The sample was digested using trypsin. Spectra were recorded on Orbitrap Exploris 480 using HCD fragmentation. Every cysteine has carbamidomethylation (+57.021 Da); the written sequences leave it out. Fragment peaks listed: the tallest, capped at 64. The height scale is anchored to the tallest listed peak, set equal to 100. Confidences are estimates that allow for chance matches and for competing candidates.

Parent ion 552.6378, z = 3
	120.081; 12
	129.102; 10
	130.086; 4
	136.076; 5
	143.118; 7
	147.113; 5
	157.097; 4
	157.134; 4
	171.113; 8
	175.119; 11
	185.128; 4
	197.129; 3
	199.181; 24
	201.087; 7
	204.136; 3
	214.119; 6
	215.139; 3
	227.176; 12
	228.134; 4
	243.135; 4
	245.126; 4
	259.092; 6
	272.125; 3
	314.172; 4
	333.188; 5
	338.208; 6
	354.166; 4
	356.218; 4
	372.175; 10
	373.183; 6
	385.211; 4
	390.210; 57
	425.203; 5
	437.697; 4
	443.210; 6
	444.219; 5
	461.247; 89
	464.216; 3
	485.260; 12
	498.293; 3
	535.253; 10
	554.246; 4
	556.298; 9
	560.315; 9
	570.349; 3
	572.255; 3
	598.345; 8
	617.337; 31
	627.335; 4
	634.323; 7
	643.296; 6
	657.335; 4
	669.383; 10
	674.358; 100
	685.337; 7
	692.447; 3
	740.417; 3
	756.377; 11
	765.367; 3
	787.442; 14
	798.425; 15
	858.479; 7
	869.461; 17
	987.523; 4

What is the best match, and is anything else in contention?
LIEELAEALGGVAGASR, probability 99%

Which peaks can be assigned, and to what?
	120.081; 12 ?
	129.102; 10 GV-28 internal
	130.086; 4 ?
	136.076; 5 ?
	143.118; 7 LG-28 internal
	147.113; 5 ?
	157.097; 4 GV internal
	157.134; 4 LA-28 internal
	171.113; 8 LG internal
	175.119; 11 y1
	185.128; 4 LA internal
	197.129; 3 ?
	199.181; 24 a2
	201.087; 7 AE internal
	204.136; 3 ?
	214.119; 6 GGV internal
	215.139; 3 IE-28 internal
	227.176; 12 b2
	228.134; 4 LGG internal
	243.135; 4 IE internal
	245.126; 4 y2-17
	259.092; 6 EE internal
	272.125; 3 AEA internal
	314.172; 4 ELA internal
	333.188; 5 y3
	338.208; 6 b3-18
	354.166; 4 IEE-18 internal
	356.218; 4 b3
	372.175; 10 IEE internal
	373.183; 6 y4-17
	385.211; 4 LAEA internal
	390.210; 57 y4
	425.203; 5 ?
	437.697; 4 ?
	443.210; 6 EELA internal
	444.219; 5 y5-17
	461.247; 89 y5
	464.216; 3 ?
	485.260; 12 b4
	498.293; 3 ?
	535.253; 10 ?
	554.246; 4 ?
	556.298; 9 ?
	560.315; 9 y6
	570.349; 3 a5
	572.255; 3 ?
	598.345; 8 b5
	617.337; 31 y7
	627.335; 4 ?
	634.323; 7 ?
	643.296; 6 ?
	657.335; 4 y8-17
	669.383; 10 b6
	674.358; 100 y8
	685.337; 7 ?
	692.447; 3 ?
	740.417; 3 ?
	756.377; 11 ?
	765.367; 3 ?
	787.442; 14 y9
	798.425; 15 b7
	858.479; 7 y10
	869.461; 17 b8
	987.523; 4 y11

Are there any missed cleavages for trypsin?
Missed cleavages: none.

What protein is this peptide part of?
4Fe-4S dicluster domain-containing protein (GQ588_09500, A0A857DHM4), residues 295 to 311.

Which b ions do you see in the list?
b2, b3, b4, b5, b6, b7 and b8.

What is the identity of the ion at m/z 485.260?
m/z: 485.260 | Ion: b4 | Description: the first 4 residues (LIEE), charge 1+